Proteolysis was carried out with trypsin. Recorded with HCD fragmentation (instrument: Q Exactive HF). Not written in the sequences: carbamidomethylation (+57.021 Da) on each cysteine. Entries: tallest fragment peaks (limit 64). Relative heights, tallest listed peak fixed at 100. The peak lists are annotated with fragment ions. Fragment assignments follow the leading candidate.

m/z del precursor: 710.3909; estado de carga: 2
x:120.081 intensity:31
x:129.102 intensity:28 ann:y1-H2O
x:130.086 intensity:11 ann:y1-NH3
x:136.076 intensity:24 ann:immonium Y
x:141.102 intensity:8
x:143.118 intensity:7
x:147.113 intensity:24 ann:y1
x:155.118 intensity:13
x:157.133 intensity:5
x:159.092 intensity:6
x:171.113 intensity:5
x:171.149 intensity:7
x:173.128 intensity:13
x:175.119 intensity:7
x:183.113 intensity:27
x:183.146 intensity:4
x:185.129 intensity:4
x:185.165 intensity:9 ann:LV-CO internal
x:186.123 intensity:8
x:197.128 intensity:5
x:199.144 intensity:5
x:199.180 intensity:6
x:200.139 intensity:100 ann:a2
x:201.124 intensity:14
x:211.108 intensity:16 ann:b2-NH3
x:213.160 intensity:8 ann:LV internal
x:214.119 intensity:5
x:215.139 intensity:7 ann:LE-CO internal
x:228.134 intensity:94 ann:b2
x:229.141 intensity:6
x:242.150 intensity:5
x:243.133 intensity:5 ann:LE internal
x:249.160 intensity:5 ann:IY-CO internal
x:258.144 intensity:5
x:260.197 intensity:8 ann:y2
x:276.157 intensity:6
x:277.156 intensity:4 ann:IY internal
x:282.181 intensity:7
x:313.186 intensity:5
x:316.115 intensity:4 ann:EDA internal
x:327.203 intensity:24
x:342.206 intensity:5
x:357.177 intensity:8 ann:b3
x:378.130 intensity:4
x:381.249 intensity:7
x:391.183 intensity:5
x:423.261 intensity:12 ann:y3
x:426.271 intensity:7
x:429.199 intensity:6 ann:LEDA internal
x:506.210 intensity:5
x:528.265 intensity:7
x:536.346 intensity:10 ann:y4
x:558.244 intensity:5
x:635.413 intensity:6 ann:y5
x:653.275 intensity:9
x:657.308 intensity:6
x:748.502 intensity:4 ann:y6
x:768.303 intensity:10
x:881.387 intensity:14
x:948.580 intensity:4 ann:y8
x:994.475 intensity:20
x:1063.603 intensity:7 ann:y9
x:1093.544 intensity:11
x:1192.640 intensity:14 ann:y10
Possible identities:
- NLEDAELVIYLK (confidence 99%)
Calculated mass: 1418.7657 Da
Intensity explained: 54%
Backbone bonds with an ion: 9 of 11
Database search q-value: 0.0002
Residues the ladder does not order: N1-L2, A5-E6
Probable second peptide in the scan: LNVVILDFDDEK (2+, m/z 710.37): 276.157 y2, 327.203 b3, 391.183 y3, 426.271 b4, 506.210 y4, 653.275 y5, 768.303 y6, 881.387 y7, 994.475 y8, 1093.544 y9